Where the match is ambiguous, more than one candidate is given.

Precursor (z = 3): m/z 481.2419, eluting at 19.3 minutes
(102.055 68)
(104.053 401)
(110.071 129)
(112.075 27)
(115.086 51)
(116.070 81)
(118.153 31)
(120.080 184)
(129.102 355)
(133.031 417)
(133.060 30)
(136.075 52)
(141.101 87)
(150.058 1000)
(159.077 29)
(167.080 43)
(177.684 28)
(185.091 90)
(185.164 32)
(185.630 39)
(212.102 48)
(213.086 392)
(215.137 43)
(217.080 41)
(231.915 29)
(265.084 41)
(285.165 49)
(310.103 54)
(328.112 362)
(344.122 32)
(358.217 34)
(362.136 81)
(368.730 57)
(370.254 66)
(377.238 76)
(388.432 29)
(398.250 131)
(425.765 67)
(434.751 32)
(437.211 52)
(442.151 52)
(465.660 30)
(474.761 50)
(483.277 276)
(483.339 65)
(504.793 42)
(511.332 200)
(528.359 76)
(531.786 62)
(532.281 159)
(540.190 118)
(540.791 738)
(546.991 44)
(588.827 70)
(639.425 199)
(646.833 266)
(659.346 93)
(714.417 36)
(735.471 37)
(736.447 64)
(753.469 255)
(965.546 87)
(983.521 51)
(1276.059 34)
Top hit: RQILKNPDDPDM
Estimated confidence: near certain
Modified residues: none
Monoisotopic mass: 1440.7031 Da
Precursor error: +0.5 ppm
Matched intensity: 68%
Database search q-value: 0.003
Protein's organism: Homo sapiens
Interpreted peaks:
104.053 Imm-M
150.058 y1
185.091 int(PD-CO)
212.102 int(NP)
213.086 int(PD)
265.084 y2
285.165 b2
328.112 int(PDD)
344.122 y3-H2O
362.136 y3
370.254 a3
377.238 b6 2+
398.250 b3
425.765 b7 2+
442.151 int(NPDD)
474.761 b8-NH3 2+
483.277 b8 2+
483.339 a4
511.332 b4
531.786 b9-H2O 2+
532.281 b9-NH3 2+
540.190 int(PDDPD)
540.791 b9 2+
639.425 b5
646.833 b11 2+
736.447 b6-NH3
753.469 b6
965.546 b8

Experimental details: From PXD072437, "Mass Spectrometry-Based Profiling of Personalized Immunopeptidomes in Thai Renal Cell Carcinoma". organism=Homo sapiens. Sample conditions: material: kidney tumour tissue; clinical group: renal cell carcinoma; extract: HLA class I immunopeptides (W6/32 immunoprecipitation); fraction: 2. The workflow contained no protease digestion step. Measured on Q Exactive HF.